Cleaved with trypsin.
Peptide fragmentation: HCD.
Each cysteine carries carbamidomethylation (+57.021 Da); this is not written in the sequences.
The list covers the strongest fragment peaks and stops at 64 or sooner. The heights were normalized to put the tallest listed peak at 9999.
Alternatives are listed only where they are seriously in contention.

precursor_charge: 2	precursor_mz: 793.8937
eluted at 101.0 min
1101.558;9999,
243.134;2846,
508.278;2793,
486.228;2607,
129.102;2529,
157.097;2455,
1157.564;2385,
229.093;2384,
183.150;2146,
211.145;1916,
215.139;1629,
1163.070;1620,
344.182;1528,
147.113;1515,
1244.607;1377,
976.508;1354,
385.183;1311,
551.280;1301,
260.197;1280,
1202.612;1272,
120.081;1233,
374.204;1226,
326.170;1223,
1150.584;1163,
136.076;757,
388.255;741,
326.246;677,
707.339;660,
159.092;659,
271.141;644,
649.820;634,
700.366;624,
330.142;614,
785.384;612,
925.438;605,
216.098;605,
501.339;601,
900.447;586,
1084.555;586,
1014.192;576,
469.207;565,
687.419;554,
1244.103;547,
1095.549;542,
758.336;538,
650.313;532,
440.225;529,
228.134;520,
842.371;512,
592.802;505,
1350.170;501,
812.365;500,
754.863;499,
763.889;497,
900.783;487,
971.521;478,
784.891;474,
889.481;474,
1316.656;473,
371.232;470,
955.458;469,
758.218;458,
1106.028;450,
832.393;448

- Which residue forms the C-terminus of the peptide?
  Lysine [K].

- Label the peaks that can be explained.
  147.113 = y1; 260.197 = y2; 388.255 = y3; 501.339 = y4; 687.419 = y5; 889.481 = y7; 1101.558 = y9; 551.280 = y9^2; 1202.612 = y10; 1316.656 = y11; 157.097 = b1; 271.141 = b2; 385.183 = b3; 486.228 = b4; 371.232 = y3-NH3; 592.802 = y10-H2O^2; 649.820 = y11-H2O^2; 650.313 = y11-NH3^2; 707.339 = y12-NH3^2; 469.207 = b4-NH3; 129.102 = a1; 784.891 = precursor-H2O^2; 785.384 = precursor-NH3^2; 216.098 = int NT; 229.093 = int NN; 330.142 = int NNT; 159.092 = immonium W

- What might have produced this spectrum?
  #1 [Carbamyl]-LNNTPDSDWLQLK (0.99)

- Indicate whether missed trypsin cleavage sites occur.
  None were missed.